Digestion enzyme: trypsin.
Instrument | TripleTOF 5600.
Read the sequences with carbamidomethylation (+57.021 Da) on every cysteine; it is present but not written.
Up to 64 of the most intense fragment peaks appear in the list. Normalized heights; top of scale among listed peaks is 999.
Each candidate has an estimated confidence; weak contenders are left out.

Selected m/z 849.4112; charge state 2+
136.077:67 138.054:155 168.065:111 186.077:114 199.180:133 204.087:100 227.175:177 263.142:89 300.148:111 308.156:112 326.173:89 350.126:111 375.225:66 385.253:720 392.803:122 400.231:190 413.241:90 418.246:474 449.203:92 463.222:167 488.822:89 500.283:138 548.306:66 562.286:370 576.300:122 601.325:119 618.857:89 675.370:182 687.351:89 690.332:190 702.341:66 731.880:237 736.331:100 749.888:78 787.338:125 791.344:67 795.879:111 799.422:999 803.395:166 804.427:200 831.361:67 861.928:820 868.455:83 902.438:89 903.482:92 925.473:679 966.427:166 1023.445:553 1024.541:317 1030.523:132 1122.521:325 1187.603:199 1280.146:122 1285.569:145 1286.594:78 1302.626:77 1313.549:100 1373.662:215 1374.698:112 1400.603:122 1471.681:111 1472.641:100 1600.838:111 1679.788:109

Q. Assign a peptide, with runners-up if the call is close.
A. IIADYVGS(+79.97)PTTDPLR (confidence 0.99)

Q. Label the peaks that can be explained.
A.
136.08: immonium Y
199.18: a2
227.18: b2
385.25: y3
413.24: b4
449.20: int. ADYV
500.28: y4
548.31: a5
576.30: b5
601.33: y5
675.37: b6
687.35: y13-H3PO4^2+
736.33: y13^2+
799.42: y7
868.46: y8-H3PO4
925.47: y9-H3PO4
966.43: y8
1023.45: y9
1024.54: y10-H3PO4
1122.52: y10
1187.60: y11-H3PO4
1285.57: y11
1302.63: y12-H3PO4
1313.55: b12
1373.66: y13-H3PO4
1400.60: y12

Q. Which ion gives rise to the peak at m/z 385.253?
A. The annotation at m/z 385.253 is y3, which stands for the last 3 residues (PLR), charge 1+.

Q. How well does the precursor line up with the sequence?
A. From the calculated m/z, 849.4109, an error of +0.3 ppm follows.